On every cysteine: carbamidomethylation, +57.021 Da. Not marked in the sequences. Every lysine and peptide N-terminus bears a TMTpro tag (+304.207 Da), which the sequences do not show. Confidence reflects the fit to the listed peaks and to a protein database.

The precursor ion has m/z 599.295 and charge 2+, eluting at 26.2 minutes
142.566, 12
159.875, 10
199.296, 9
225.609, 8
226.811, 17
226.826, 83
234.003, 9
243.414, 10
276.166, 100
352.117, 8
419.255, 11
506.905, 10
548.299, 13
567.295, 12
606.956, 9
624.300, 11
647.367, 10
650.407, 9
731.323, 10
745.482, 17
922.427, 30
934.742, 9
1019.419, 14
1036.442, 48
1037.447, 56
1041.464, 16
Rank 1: NEVCDTR [probable]
Molecular formula: C41[13C]7H81N13[15N]2O18S
Calculated monoisotopic mass: 1196.5780 Da
Matched intensity: 30%
Backbone bonds with an ion: 4 of 6
Observed mass: 1196.575 Da
Order not fixed by the main ion series: C4-D5, T6-R7
Interpreted peaks:
142.566, 12 "?"
159.875, 10 "?"
199.296, 9 "?"
225.609, 8 "?"
226.811, 17 "?"
226.826, 83 "?"
234.003, 9 "?"
243.414, 10 "?"
276.166, 100 "y2"
352.117, 8 "?"
419.255, 11 "b1"
506.905, 10 "?"
548.299, 13 "b2"
567.295, 12 "?"
606.956, 9 "?"
624.300, 11 "?"
647.367, 10 "b3"
650.407, 9 "?"
731.323, 10 "?"
745.482, 17 "?"
922.427, 30 "b5"
934.742, 9 "?"
1019.419, 14 "?"
1036.442, 48 "?"
1037.447, 56 "?"
1041.464, 16 "?"

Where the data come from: The peptides come from proteins digested with trypsin. Acquisition was done on Orbitrap Fusion Lumos.